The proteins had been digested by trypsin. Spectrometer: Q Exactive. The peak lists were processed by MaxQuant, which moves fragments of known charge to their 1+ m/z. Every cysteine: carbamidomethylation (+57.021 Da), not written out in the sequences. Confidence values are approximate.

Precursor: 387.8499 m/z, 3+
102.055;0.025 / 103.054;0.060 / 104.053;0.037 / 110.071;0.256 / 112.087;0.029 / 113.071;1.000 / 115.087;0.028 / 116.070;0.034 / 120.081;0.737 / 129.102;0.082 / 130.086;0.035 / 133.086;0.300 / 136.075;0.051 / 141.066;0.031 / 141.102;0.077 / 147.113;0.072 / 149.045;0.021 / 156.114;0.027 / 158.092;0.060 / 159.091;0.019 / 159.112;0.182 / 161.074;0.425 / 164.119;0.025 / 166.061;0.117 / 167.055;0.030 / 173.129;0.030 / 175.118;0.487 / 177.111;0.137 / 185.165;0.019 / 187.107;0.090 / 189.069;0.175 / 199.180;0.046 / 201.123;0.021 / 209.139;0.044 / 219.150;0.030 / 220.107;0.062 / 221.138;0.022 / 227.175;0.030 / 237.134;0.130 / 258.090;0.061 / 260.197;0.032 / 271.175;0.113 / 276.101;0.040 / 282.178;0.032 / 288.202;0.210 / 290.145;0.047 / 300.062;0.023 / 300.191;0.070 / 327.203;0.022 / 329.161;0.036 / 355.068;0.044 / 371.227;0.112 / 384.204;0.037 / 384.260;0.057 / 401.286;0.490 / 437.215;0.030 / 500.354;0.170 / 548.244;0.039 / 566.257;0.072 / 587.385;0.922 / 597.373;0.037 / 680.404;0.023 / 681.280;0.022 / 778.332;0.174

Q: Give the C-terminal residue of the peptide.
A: That is arginine (R).

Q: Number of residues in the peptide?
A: Its length is 9 residues.

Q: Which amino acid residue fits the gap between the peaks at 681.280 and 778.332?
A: The gap comes to 97.052. The residue that fits is proline (P), residue mass 97.053.

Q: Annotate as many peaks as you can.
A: 175.118: y1, 290.145: y2, 437.215: y3, 566.257: y4, 681.280: y5, 778.332: y6, 384.204: b3, 158.092: y1-NH3, 548.244: y4-H2O, 219.150: a2, 102.055: imm E, 110.071: imm H, 112.087: imm R-NH3, 120.081: imm F

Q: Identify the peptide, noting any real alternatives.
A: FVHPDEFDR (high, 99%)

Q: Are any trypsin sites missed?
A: None were missed.

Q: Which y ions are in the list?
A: y1, y2, y3, y4, y5 and y6.